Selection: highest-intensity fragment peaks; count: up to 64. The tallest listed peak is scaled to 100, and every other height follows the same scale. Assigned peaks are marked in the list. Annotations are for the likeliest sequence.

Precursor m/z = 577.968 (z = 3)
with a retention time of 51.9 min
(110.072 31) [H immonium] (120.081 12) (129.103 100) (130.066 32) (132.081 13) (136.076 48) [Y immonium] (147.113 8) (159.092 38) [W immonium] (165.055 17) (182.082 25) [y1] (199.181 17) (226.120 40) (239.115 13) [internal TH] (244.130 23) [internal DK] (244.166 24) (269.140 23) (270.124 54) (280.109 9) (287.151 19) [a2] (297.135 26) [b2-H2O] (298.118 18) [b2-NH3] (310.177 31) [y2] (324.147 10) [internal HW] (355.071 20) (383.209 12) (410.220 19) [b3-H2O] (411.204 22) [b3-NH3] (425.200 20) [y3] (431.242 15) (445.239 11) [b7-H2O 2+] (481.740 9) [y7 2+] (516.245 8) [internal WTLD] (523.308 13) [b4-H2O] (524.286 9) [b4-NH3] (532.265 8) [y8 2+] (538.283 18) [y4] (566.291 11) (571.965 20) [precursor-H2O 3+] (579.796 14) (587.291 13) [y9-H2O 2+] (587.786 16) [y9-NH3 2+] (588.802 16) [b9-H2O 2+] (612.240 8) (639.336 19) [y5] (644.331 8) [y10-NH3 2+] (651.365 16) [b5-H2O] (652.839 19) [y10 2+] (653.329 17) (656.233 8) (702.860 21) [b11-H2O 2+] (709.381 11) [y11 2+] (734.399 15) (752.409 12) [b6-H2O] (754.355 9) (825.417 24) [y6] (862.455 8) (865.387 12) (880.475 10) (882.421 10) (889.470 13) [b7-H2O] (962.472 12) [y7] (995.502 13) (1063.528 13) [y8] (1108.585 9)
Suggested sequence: QWLLQTHWTLDKY [0.99]
Modified residues: none
Elemental formula: C83H118N20O21
Cleavages seen: 10 of 12
Measured neutral mass: 1730.882 Da

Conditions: Material from Homo sapiens was analysed. Which fragmentation method? HCD.